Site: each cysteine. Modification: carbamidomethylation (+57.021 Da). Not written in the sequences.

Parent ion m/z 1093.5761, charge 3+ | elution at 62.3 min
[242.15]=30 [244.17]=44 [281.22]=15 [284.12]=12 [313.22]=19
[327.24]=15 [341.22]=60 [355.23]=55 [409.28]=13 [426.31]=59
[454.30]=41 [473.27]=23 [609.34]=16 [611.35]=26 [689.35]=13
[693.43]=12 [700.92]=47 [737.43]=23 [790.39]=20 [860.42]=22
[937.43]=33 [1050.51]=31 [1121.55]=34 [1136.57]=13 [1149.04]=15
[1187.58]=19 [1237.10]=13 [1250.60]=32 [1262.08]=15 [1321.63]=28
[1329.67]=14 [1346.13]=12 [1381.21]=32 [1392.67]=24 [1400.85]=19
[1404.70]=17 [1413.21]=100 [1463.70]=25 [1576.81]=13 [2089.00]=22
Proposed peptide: LVAGLPAAIANAKPDNWLAAAEAIM[Oxidation]TTDTQPK
Est. probability: 0.99
Other contenders: -
Formula: C145H236N38O46S | Mass error: +1.5 ppm | Bonds covered: 16 of 31 | Protein match: Arginine biosynthesis bifunctional protein ArgJ (argJ, Q0K6N4) | Protein's organism: Cupriavidus necator | Neutral mass: 3277.706 Da
Ions assigned: 244.17 y2+, 473.27 y4+, 689.35 y6+, 790.39 y7+, 937.43 y8+, 1050.51 y9+, 1121.55 y10+, 1250.60 y11+, 1321.63 y12+, 1392.67 y13+, 1463.70 y14+, 2089.00 y19+, 1237.10 y23++, 1413.21 y27++, 341.22 b4+, 454.30 b5+, 693.43 b8+, 1381.21 y27-CH4SO++, 1404.70 y27-NH3++, 313.22 a4+, 426.31 a5+, 242.15 internal AGL

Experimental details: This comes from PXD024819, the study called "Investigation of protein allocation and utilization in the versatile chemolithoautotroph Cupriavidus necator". The biological source of the sample is Cupriavidus necator H16. The digest was prepared with trypsin. The measurements used Q Exactive HF as the mass spectrometer and HCD for fragmentation.